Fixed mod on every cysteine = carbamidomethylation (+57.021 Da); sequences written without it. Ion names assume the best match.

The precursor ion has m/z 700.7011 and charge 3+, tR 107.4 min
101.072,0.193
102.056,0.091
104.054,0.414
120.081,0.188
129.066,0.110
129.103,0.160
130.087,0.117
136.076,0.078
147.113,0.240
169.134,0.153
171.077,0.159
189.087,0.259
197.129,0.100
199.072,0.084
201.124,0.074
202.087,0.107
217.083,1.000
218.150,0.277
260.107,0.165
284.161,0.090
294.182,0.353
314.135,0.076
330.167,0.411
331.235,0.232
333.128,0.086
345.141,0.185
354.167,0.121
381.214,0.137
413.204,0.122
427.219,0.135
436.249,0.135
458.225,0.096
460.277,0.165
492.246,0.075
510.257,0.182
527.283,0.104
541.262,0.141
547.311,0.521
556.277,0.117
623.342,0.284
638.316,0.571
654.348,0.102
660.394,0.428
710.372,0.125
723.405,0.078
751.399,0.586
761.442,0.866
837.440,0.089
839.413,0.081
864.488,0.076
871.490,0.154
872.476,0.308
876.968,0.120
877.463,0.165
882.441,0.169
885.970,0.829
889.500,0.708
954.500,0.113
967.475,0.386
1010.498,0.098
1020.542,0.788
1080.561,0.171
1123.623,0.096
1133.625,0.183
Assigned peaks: y1 (147.11), y2 (218.15), y3 (331.24), y4 (460.28), y5 (547.31), y6 (660.39), y7 (761.44), y8 (889.50), y9 (1020.54), y10 (1133.63), y15^2 (837.44), y16^2 (885.97), b2 (217.08), b3 (330.17), b4 (427.22), b6 (623.34), b7 (710.37), b8 (839.41), b9 (967.48), b10 (1080.56), y1-H2O (129.10), y1-NH3 (130.09), y2-NH3 (201.12), y8-H2O (871.49), y8-NH3 (872.48), y8-H2O^2 (436.25), y16-H2O^2 (876.97), y16-NH3^2 (877.46), b2-H2O (199.07), a2 (189.09), internal PV-CO (169.13), internal PV (197.13), internal MQ (260.11), internal PVS (284.16), internal PPV (294.18), internal SEQ (345.14), internal PPVS (381.21), internal PVSE (413.20), internal SEQI (458.23), internal PPVSE (510.26), internal PVSEQ (541.26), internal PPVSEQ (638.32), internal PVSEQI (654.35), imm Q (101.07), imm E (102.06), imm M (104.05)
ID: TDLPPVSEQIMQTLSELAK - near certain, 99%
PTMs: none
Formula: C91H154N22O32S
Monoisotopic mass: 2099.0820 Da
Precursor error: -0.3 ppm
Intensity explained: 84%
Bond coverage: 16 of 18
Protein: Exocyst complex component 4 (EXOC4, Q96A65)
Species: Homo sapiens
Precursor neutral mass: 2099.081 Da
Order not shown by the fragments: T1-D2, P5-V6

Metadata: Sample organism: Homo sapiens. The sample: material: bladder tissue; method: LC-MS/MS, Q Exactive HF. Fragmentation type: HCD.